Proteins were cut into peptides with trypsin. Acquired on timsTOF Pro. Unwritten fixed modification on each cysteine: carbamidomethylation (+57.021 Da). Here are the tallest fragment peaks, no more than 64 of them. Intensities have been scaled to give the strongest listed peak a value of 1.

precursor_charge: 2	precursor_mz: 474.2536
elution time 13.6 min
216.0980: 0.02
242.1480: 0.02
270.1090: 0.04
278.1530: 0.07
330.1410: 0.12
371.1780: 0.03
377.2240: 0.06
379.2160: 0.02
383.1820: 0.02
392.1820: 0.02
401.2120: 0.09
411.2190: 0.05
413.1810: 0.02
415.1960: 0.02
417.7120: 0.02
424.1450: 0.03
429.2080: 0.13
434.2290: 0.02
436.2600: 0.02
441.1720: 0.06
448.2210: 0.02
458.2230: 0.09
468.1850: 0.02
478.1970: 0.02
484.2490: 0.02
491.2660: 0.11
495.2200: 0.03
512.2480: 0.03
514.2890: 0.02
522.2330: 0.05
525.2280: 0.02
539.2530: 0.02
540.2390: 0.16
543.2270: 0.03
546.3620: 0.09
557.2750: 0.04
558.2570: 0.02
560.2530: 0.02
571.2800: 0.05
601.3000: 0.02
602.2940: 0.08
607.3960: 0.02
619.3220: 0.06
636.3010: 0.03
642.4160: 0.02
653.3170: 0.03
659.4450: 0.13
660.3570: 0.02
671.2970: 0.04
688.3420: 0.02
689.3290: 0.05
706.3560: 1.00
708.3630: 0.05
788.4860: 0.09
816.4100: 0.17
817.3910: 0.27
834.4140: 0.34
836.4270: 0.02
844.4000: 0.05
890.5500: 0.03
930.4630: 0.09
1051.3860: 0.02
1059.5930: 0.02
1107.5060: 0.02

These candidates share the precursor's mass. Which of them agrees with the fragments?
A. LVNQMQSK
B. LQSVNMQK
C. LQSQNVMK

Select C (LQSQNVMK). The b and y ions that match come to 2 for A, 5 for B and 9 for C.

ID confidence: 0.99
Identified fragments: 706.3560 y6, 834.4140 y7, 817.3910 y7-NH3, 816.4100 y7-H2O, 429.2080 internal SQNV, 330.1410 internal SQN, 491.2660 y4, 602.2940 y5-NH3, 278.1530 y2, 377.2240 y3, 619.3220 y5, 689.3290 y6-NH3, 571.2800 b5, 653.3170 b6-NH3, 242.1480 b2, 417.7120 y7 2+, 688.3420 y6-H2O, 216.0980 internal QS